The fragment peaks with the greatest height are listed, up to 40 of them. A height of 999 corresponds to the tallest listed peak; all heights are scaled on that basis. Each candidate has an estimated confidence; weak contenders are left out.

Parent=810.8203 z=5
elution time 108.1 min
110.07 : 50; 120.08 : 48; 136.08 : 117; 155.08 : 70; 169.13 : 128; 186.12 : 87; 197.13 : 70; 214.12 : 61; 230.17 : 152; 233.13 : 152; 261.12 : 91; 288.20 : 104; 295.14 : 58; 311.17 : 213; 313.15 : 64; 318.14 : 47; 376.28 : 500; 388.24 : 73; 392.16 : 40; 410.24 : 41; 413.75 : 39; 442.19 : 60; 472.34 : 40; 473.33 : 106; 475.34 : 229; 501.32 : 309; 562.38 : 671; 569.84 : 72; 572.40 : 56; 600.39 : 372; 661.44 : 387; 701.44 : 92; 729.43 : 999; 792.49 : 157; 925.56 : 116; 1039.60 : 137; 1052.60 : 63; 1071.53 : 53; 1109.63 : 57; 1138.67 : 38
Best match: [TMT6plex]-TGLVEPVNVVDNGDGTHTVTYTPSQEGPYMVSVK[TMT6plex] selected as M+1
Posterior probability: 85%
Chemical formula: C172[13C]8H284N42[15N]2O59S
Calculated mass: 4048.0505 Da
Matched intensity: 94%
Backbone bonds with an ion: 14 of 33
Source protein: Isoform 8 of Filamin-B (FLNB, O75369-8)
Location: 1494-1527
Taxon: Homo sapiens
Precursor neutral mass: 4049.065 Da (M+1 peak)
Peak annotations: 376.28 y1 +K[TMT6plex]; 475.34 y2 +V; 562.38 y3 +S; 661.44 y4 +V; 792.49 y5 +M; 1052.60 y7 +PY; 1109.63 y8 +G; 388.24 b2 +[TMT6plex]-TG; 501.32 b3 +L; 600.39 b4 +V; 729.43 b5 +E; 925.56 b7 +PV; 1039.60 b8 +N; 1138.67 b9 +V; 473.33 a3; 572.40 a4; 701.44 a5; 155.08 internal-GP; 169.13 internal-PV-CO; 186.12 internal-VN-CO; 197.13 internal-PV; 214.12 internal-VN; 233.13 internal-PY-CO; 261.12 internal-PY; 295.14 internal-PSQ-H2O; 311.17 internal-PVN; 313.15 internal-PSQ; 318.14 internal-GPY; 392.16 internal-PYM; 410.24 internal-PVNV; 442.19 internal-PSQE; 110.07 immonium H; 136.08 immonium Y; 230.17 tag ion

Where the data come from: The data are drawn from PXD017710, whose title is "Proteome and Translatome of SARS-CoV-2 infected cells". Organism(s): Homo sapiens. Experimental condition: run type: fraction series; material: cells; fraction: 4. Digestion was done with trypsin. Peptides were fragmented with HCD and the spectra were recorded on Q Exactive HF.